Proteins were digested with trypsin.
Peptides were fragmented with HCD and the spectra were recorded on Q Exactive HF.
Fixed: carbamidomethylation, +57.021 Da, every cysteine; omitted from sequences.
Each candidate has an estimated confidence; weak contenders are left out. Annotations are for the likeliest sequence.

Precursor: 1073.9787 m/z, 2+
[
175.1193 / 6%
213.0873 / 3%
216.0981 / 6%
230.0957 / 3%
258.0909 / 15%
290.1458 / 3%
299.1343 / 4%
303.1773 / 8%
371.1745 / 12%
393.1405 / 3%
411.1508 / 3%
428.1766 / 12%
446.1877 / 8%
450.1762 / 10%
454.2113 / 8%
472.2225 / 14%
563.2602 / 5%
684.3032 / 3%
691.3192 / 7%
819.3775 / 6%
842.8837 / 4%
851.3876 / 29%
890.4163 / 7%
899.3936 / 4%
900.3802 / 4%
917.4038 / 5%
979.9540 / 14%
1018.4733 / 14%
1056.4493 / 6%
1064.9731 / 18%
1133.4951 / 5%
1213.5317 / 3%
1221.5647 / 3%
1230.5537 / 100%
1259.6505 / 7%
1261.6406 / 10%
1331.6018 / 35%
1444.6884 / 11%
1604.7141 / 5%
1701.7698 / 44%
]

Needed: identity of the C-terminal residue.
It is arginine (R).

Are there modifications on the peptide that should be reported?
No, nothing to report.

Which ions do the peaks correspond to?
175.1193: y1; 290.1458: y2; 450.1762: y3; 563.2602: y4; 691.3192: y5; 819.3775: y6; 890.4163: y7; 1018.4733: y8; 1133.4951: y9; 1230.5537: y10; 1331.6018: y11; 1444.6884: y12; 1604.7141: y13; 1701.7698: y14; 851.3876: y14(2+); 216.0981: b2; 446.1877: b4; 917.4038: b8; 1213.5317: y10-17; 299.1343: b3-18; 428.1766: b4-18; 899.3936: b8-18; 900.3802: b8-17; 1064.9731: parent-18(2+); 213.0873: int PD; 230.0957: int PC-28; 258.0909: int PC; 371.1745: int PCL; 472.2225: int PCLT; 684.3032: int PCLTPD

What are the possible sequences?
QSTEPCLTPDQAQQLCDR
Est. probability: 99%

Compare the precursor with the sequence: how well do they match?
The mass error is +0.4 ppm, as the calculated m/z is 1073.9782.

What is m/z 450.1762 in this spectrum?
The peak at m/z 450.1762 is the ion y3, which here means the last 3 residues (CDR), charge 1+.

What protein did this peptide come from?
Diaminopimelate epimerase (dapF, P74667), residues 22 to 39.